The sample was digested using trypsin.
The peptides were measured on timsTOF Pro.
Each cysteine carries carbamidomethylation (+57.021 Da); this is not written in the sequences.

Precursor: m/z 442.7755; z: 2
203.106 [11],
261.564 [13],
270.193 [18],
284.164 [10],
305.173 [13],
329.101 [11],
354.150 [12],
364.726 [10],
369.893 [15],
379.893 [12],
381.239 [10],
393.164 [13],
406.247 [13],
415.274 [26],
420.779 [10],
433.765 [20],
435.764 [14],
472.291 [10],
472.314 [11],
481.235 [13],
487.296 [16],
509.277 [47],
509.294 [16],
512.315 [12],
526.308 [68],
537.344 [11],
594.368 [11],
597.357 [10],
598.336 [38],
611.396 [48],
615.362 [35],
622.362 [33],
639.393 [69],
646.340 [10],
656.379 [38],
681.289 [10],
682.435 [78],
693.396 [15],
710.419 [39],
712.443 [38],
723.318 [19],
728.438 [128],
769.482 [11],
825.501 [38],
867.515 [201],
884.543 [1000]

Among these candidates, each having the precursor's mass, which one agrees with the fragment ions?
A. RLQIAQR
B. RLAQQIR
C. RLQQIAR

Best fit: C
A count of matched b and y ions gives 6 for A, 6 for B and 8 for C.

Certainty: 0.95
Identified fragments:
- precursor, 884.543
- y6, 728.438
- a6, 682.435
- b5, 639.393
- b4, 526.308
- a5, 611.396
- b4-NH3, 509.277
- b6, 710.419
- y5-NH3, 598.336
- y5, 615.362
- b5-NH3, 622.362
- precursor-H2O++, 433.765
- b2, 270.193
- y4, 487.296
- b6-NH3, 693.396
- y6++, 364.726